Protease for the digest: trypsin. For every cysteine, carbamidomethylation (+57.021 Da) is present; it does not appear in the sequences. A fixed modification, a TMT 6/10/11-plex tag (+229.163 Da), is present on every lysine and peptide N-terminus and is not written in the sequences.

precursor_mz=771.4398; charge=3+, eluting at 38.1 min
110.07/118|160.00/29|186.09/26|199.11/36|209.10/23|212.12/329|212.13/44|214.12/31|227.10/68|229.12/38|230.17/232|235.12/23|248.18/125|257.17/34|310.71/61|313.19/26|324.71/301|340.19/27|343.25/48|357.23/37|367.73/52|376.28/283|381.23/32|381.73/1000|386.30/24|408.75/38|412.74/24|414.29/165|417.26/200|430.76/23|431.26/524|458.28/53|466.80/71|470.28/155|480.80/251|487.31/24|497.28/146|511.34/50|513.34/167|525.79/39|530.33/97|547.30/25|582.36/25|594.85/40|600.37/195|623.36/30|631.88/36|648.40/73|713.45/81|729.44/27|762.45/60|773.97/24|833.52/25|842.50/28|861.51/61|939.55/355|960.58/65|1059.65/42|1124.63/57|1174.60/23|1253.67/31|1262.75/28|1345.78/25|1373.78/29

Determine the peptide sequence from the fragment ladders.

Neutral mass 2311.298 Da (precursor m/z 771.4398, 3+).

Beginning at water plus a proton (19.018), read the y ions from the C-terminus:
y1 376.28: +357.26 = K(+229.16)
y2 513.34: +137.06 = H
y3 600.37: +87.03 = S
y4 713.45: +113.08 = L/I
y5 842.50: +129.05 = E
y6 939.55: +97.05 = P
y8 1124.63: +185.08 = maybe A + N, or G + Q; order not shown
y9 1253.67: +129.04 = E
From the last y ion to the whole peptide (MH+): 1058.63 = a stretch that the mass alone does not identify

For the b series, read from the N-terminus and start from a proton (1.007):
b1 343.25: +342.24 = L/I with the terminal +229.16
b2 414.29: +71.04 = A
b3 511.34: +97.05 = P
b4 648.40: +137.06 = H
b5 762.45: +114.05 = N
b6 861.51: +99.06 = V
b7 960.58: +99.07 = V
b8 1059.65: +99.07 = V
b 1373.78: +314.13 = maybe Q + W; order not shown

These steps get as far as LAPHNVVVE(185.08 Da)PELSHK, leaving the gaps open. Leu and Ile weigh the same, so both are written L.

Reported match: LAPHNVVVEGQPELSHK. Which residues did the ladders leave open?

185.08: GQ, 185.080 by calculation
Calculated mass 2311.305 Da; observed 2311.298 Da.

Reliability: almost certain
What each peak is:
immonium H: 110.07
internal-GQ: 186.09
internal-PE-CO: 199.11
internal-NV: 214.12
internal-PE: 227.10
internal-VE: 229.12
intact tag: 230.17
internal-PH: 235.12
y2^2+: 257.17
internal-NVV: 313.19
b4^2+: 324.71
internal-PEL: 340.19
b1: 343.25
y4^2+: 357.23
y1: 376.28
b5^2+: 381.73
a2: 386.30
y5-H2O^2+: 412.74
b2: 414.29
b6^2+: 431.26
y6^2+: 470.28
b7^2+: 480.80
b3: 511.34
y2: 513.34
y7-NH3^2+: 525.79
b8^2+: 530.33
internal-PHNVV: 547.30
y3-H2O: 582.36
b9^2+: 594.85
y3: 600.37
b10^2+: 623.36
b4: 648.40
y4: 713.45
b5: 762.45
a6: 833.52
y5: 842.50
b6: 861.51
y6: 939.55
b7: 960.58
b8: 1059.65
y8: 1124.63
y9: 1253.67
a11: 1345.78
b11: 1373.78